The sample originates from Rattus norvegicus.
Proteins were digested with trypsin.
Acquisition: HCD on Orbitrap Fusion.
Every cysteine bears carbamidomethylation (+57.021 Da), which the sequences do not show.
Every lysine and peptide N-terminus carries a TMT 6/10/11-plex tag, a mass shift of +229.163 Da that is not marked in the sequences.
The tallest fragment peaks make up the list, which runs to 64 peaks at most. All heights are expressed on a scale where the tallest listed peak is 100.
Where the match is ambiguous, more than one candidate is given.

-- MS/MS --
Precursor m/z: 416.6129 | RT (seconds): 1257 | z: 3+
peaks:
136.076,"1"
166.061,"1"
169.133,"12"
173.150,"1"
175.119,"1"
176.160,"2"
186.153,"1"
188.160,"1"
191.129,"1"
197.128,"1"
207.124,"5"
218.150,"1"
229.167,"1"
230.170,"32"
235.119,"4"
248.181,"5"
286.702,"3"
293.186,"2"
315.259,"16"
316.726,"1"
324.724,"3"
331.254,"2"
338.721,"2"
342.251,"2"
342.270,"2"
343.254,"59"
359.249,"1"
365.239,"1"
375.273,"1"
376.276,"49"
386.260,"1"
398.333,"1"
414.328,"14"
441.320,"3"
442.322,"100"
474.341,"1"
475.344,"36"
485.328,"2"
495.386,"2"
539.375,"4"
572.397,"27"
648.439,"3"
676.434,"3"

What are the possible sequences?
1. LVPHPVK: 0.99

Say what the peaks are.
169.133	int. VP-CO
197.128	int. VP
207.124	int. PH-CO
230.170	intact tag
235.119	int. PH
286.702	y3++
315.259	a1
338.721	b4++
343.254	b1
359.249	y1-NH3
376.276	y1
414.328	a2
442.322	b2
475.344	y2
539.375	b3
572.397	y3
648.439	a4
676.434	b4

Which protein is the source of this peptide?
Plexin C1 (Plxnc1, A0A8I5ZKT8), residues 614 to 620; the same sequence is also encoded elsewhere (other genes: 1).

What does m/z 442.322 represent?
m/z 442.322 is assigned as b2, that is, the first 2 residues (LV), charge 1+.

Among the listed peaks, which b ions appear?
b1, b2, b3 and b4.

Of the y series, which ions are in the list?
y1, y2 and y3.